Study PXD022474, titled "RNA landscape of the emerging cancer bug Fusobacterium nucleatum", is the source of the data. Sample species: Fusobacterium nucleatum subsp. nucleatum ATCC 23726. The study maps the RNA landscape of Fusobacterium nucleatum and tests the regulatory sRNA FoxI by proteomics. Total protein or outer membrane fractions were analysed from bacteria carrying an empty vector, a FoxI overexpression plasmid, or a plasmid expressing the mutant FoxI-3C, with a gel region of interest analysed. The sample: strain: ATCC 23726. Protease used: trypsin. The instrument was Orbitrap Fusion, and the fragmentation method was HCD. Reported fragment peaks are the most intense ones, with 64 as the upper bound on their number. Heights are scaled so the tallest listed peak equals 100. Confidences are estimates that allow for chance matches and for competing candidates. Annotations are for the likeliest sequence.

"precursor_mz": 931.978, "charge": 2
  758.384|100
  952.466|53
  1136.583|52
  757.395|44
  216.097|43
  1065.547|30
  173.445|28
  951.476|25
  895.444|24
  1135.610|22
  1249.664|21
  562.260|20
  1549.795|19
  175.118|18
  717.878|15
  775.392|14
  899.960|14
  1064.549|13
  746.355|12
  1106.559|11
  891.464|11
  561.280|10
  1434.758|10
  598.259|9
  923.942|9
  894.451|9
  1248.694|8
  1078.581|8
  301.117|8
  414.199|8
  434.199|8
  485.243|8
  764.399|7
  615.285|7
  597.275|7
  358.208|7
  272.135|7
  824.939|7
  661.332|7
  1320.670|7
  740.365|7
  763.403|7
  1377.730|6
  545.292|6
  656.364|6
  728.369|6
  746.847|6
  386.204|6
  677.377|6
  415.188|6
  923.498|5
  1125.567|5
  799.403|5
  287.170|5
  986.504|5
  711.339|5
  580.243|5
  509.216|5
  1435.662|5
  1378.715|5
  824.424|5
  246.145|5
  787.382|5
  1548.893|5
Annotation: {"175.12": "y1 +R", "434.20": "y4 +SGN(deam)", "562.26": "y6 +GA", "661.33": "y7 +V", "758.38": "y8 +P", "895.44": "y9 +H", "952.47": "y10 +G", "1065.55": "y11 +L", "1136.58": "y12 +A", "1249.66": "y13 +I", "1377.73": "y15 +GA", "1434.76": "y16 +G", "717.88": "y16^2", "824.42": "y18^2 +VN", "216.10": "b2 +TN", "272.14": "y2-18", "740.37": "y8-18", "951.48": "b11-17", "287.17": "a3"}
Peptide matches:
1) TNVNGGAIALGHPVGASGN(deam)R: probable, 95%
Mods: deamidation on N19
Molecular formula: C77H127N27O27
Calculated monoisotopic mass: 1861.9395 Da
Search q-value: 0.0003
Protein match: Acetyl-CoA C-acetyltransferase (atoB, D5RE94)
Position in protein: 346-365
Protein's organism: Fusobacterium nucleatum
Observed mass: 1861.941 Da
Order not fixed by the main ion series: T1-N2, V3-N4, G6-A7, G15-A16, S17-N19